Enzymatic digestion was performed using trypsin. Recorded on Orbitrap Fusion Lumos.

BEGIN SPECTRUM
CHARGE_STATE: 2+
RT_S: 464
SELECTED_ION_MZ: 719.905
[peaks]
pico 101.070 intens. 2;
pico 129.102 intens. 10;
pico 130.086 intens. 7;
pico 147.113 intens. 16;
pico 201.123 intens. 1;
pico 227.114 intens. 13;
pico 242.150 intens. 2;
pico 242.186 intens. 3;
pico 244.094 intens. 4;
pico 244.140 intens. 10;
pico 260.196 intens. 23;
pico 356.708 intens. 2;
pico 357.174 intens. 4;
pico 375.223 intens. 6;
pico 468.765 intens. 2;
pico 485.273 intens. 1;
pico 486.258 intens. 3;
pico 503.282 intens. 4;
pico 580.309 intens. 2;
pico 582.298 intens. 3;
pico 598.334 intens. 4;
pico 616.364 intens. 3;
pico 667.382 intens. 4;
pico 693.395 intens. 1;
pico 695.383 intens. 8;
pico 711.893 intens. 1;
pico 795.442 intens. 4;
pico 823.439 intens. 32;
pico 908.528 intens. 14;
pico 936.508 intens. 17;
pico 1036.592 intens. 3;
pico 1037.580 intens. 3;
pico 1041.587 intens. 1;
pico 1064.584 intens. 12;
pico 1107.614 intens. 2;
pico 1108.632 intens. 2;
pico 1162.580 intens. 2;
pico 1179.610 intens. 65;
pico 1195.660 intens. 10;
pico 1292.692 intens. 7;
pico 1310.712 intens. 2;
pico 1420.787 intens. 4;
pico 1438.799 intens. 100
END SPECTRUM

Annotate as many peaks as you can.
y1 +K 147.11; y2 +L 260.20; y3 +D 375.22; y4 +Q 503.28; y5 +I 616.36; y9 1041.59; y11 +PG 1195.66; y11++ 598.33; b2 +SR 244.14; b6 582.30; b7 +L 695.38; b8 +Q 823.44; b9++ +I 468.77; b10 +Q 1064.58; b11 +D 1179.61; b12 +L 1292.69; y1-H2O 129.10; y1-NH3 130.09; y2-H2O 242.19; y4-H2O 485.27; y4-NH3 486.26; y12-H2O++ 667.38; b2-NH3 227.11; b11-NH3 1162.58; a8 795.44; a10 1036.59; precursor 1438.80; internal SL 201.12; internal LQ 242.15; internal QD 244.09; internal IQD 357.17; internal PGPSLQ 580.31; imm Q 101.07

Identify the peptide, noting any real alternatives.
SRPGPSLQIQDLK - firm, 99%

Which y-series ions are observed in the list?
y1, y2, y3, y4, y5, y9 and y11.

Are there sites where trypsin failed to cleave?
None were missed.

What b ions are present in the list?
b2, b6, b7, b8, b9, b10, b11 and b12.